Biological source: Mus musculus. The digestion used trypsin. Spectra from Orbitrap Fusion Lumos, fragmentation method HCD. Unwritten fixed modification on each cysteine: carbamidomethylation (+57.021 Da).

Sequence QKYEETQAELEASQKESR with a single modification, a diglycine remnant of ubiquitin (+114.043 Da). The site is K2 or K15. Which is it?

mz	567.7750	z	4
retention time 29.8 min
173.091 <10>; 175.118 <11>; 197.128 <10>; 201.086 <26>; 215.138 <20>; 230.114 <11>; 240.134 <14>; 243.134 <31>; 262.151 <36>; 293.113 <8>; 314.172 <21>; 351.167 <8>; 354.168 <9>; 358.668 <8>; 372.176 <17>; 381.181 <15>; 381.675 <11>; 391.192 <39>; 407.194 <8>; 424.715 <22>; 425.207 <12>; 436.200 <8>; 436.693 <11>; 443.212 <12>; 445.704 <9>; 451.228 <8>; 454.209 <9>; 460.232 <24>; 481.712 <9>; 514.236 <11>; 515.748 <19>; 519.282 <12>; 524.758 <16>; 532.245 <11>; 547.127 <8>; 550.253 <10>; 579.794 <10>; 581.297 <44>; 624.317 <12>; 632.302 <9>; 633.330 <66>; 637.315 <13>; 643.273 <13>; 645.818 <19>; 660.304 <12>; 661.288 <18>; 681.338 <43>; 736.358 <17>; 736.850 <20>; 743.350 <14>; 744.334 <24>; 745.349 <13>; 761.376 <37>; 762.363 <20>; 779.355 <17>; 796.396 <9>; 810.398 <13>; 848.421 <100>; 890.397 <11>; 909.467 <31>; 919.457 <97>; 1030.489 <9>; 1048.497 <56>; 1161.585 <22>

K15 is the modified position, so the peptide reads QKYEETQAELEASQK(gg)ESR. y4 at 633.330, y6 at 848.421 and y7 at 919.457: consistent with K15, not with K2.

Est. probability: 0.99
Ions assigned: 173.091 int AE-CO, 175.118 y1, 201.086 int AE, 215.138 int EL-CO, 230.114 int TQ, 240.134 b2-NH3, 243.134 int EL, 262.151 y2, 293.113 int YE, 314.172 int AEL, 372.176 int ELE, 381.181 b6-H2O^2+, 391.192 y3, 424.715 y6^2+, 443.212 int AELE, 445.704 b7-NH3^2+, 451.228 y7-H2O^2+, 454.209 b7^2+, 460.232 y7^2+, 515.748 y8-H2O^2+, 524.758 y8^2+, 532.245 b4-NH3, 550.253 int KYEE, 581.297 y9^2+, 633.330 y4, 645.818 y10^2+, 660.304 b5-H2O, 661.288 b5-NH3, 681.338 y11^2+, 736.358 y12-H2O^2+, 736.850 y12-NH3^2+, 745.349 b13-H2O^2+, 779.355 b6, 848.421 y6, 890.397 b7-NH3, 919.457 y7, 1030.489 y8-H2O, 1048.497 y8, 1161.585 y9